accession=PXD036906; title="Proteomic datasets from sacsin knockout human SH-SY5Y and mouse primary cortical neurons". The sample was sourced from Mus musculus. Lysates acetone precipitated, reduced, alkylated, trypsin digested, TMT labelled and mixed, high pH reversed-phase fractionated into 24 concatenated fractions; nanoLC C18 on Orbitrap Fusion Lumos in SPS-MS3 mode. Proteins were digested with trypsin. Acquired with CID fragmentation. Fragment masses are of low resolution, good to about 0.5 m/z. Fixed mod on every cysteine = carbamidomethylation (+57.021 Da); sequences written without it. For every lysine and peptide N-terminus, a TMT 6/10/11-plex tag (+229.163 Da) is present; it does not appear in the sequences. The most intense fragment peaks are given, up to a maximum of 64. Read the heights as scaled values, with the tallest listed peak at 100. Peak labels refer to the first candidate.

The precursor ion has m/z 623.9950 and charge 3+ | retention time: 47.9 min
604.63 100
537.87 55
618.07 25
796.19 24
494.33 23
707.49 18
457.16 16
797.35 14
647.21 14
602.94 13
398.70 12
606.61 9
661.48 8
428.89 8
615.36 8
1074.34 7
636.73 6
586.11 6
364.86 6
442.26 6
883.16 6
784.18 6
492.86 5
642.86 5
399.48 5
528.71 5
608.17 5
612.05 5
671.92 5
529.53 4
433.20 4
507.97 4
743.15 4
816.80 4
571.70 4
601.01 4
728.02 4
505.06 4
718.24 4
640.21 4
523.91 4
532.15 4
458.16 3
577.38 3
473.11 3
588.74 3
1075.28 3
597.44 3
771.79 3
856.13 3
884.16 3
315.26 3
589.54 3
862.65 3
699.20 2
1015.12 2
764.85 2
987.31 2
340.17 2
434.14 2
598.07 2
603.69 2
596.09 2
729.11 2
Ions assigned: [(537.87, "b9++"), (618.07, "precursor-H2O+++"), (796.19, "y7"), (494.33, "b8++"), (707.49, "b12++"), (457.16, "y4"), (797.35, "y7 iso1"), (398.70, "y7++"), (1074.34, "b9"), (442.26, "y8++"), (883.16, "y8"), (571.70, "y10++"), (532.15, "b4"), (458.16, "y4 iso1"), (1075.28, "b9 iso1"), (884.16, "y8 iso1"), (699.20, "y6"), (987.31, "b8")]
Candidates, best first:
* ASSGPVQMSPLEPQGR	0.99
PTMs: only the fixed ones
Calculated monoisotopic mass: 1868.9617 Da
Error: +0.8 ppm
Explained intensity: 43%
Backbone bonds with an ion: 6 of 15
Protein's organism: Mus musculus
Measured neutral mass: 1868.963 Da
Residues whose order the peaks leave open: A1-G4, P5-V6, Q7-M8, L11-E12, P13-R16